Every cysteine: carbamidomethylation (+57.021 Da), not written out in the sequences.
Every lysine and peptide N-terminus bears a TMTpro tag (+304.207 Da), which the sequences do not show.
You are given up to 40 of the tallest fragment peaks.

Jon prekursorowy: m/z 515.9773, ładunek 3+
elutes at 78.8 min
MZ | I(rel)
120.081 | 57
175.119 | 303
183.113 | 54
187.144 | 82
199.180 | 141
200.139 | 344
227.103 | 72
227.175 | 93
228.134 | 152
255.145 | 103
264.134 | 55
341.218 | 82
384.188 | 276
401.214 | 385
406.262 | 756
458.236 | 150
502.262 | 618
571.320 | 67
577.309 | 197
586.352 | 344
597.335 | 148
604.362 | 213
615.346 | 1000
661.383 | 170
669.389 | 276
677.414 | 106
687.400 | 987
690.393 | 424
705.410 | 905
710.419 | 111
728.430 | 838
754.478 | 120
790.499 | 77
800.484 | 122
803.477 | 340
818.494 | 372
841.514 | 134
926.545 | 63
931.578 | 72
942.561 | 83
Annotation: 175.119: y1 +R; 401.214: y3 +PE; 502.262: y4 +T; 615.346: y5 +L; 728.430: y6 +L; 841.514: y7 +I; 942.561: y8 +T; 406.262: b1 +T; 604.362: b3 +PT; 705.410: b4 +T; 818.494: b5 +I; 931.578: b6 +L; 384.188: y3-17; 597.335: y5-18; 710.419: y6-18; 586.352: b3-18; 687.400: b4-18; 800.484: b5-18; 677.414: a4; 790.499: a5; 199.180: int(IL-28); 227.103: int(PE); 227.175: int(IL)
Call: TPTTILLTPER 99%
Mods: only the fixed ones | Formula: C63[13C]7H121N15[15N]2O21 | Calculated mass: 1544.9098 Da | Error: +0.1 ppm | Bond coverage: 8 of 10 | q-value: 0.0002 | Order not fixed by the main ion series: P2-T3, P9-E10

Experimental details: The biological source of the sample is Rattus norvegicus. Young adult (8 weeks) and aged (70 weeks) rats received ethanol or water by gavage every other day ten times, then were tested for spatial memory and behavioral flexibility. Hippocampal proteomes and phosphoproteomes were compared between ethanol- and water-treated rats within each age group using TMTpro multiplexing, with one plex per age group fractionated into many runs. Sample conditions: material: hippocampus; time: young adult (8 weeks old at start); tmt mix: ethanol gavage and water gavage rats; fraction: 7. Peptides were produced with trypsin as the protease. The instrument in this experiment was Q Exactive HF.